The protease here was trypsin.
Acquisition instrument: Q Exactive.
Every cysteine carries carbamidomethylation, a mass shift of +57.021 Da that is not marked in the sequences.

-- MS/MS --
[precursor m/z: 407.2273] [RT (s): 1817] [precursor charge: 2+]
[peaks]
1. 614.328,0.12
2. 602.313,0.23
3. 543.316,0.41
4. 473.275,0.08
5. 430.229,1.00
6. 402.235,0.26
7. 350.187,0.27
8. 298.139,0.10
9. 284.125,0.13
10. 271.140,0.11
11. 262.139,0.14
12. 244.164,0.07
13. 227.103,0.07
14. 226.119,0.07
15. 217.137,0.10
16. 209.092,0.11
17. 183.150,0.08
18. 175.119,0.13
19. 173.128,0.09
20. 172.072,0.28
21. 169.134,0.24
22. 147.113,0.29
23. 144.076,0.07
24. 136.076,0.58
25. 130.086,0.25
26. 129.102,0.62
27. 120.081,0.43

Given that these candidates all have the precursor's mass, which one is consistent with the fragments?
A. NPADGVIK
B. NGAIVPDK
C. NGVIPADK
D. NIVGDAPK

C fits best.

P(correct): 99%
Peaks accounted for: 129.102: y1-H2O; 130.086: y1-NH3; 144.076: a2; 147.113: y1; 172.072: b2; 262.139: y2; 271.140: b3; 284.125: int. PAD; 430.229: y4; 543.316: y5